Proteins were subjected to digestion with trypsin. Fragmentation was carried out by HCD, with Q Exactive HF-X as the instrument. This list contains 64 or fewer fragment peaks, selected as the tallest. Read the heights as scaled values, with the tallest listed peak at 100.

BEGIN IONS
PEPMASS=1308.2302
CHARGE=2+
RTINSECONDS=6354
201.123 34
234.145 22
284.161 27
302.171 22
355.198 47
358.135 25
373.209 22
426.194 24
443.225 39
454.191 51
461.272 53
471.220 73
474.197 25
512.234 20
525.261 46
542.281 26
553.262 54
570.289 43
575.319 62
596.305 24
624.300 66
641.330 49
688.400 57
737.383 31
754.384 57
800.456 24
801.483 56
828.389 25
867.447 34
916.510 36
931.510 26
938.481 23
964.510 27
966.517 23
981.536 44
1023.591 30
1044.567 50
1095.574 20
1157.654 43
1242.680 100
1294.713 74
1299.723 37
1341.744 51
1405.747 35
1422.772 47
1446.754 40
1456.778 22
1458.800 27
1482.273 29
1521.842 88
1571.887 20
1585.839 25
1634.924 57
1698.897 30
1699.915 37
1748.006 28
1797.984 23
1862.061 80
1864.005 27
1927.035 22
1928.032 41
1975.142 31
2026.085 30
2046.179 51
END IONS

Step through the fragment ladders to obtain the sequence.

The precursor appears at m/z 1308.2302 with charge 2+; its neutral mass is 2614.446 Da.

The y ladder begins at 19.018 (water plus a proton) and is read from the C-terminus:
y2 234.145: +215.127 = a mass that would fit K + S
y? 461.272: +227.127 = a mass that would fit A + R, or L/I + N, or Q + V
y? 575.319: +114.047 = N
y? 688.400: +113.081 = L/I
y? 801.483: +113.083 = L/I
y? 916.510: +115.027 = D
y? 1044.567: +128.057 = Q
y? 1157.654: +113.087 = L/I
y? 1294.713: +137.059 = H
y? 1422.772: +128.059 = Q
y? 1521.842: +99.070 = V
y? 1634.924: +113.082 = L/I
y? 1748.006: +113.082 = L/I
y? 1862.061: +114.055 = N
y? 1975.142: +113.081 = L/I
y? 2046.179: +71.037 = A
Taking the last y ion from MH+ leaves 569.27 = unidentified residues

b series, read from the N-terminus, beginning at a proton (1.007):
b? 358.135: +357.128 = unidentified residues
b? 471.220: +113.085 = L/I
b? 570.289: +99.069 = V
b? 641.330: +71.041 = A
b? 981.536: +340.206 = unidentified residues
b? 1458.800: +477.264 = unidentified residues
b? 1571.887: +113.087 = L/I

Sequence with mass gaps: [357.128 Da]LVALNLLVQHLQDLLN[227.127 Da][215.127 Da]. L stands for leucine or isoleucine, which have the same mass.

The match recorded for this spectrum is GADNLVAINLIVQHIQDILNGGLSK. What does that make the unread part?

Gap 357.128 -> GADN (357.128)
Gap 227.127 -> GGL (227.127)
Gap 215.127 -> SK (215.127)
Peptide mass: 2614.444 Da (calculated).

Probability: 99%
Matched peaks: 234.145 y2, 358.135 b4, 443.225 a5, 454.191 b5-NH3, 461.272 y5, 471.220 b5, 553.262 b6-NH3, 570.289 b6, 575.319 y6, 624.300 b7-NH3, 641.330 b7, 688.400 y7, 737.383 b8-NH3, 801.483 y8, 916.510 y9, 964.510 b10-NH3, 981.536 b10, 1023.591 y19²⁺, 1044.567 y10, 1157.654 y11, 1294.713 y12, 1299.723 p-NH3²⁺, 1405.747 y13-NH3, 1422.772 y13, 1458.800 b14, 1521.842 y14, 1571.887 b15, 1634.924 y15, 1748.006 y16, 1862.061 y17, 1975.142 y18, 2046.179 y19
Looks chimeric with: TVTAWDTAIAPLDGEELIVEVLEDVPLTMHNFVRK/3 at m/z 1308.02, with 201.123 b2, 302.171 b3, 373.209 b4, 800.456 y6, 1242.680 y10, 1341.744 y11, 1456.778 y12, 1698.897 y14, 2026.085 y17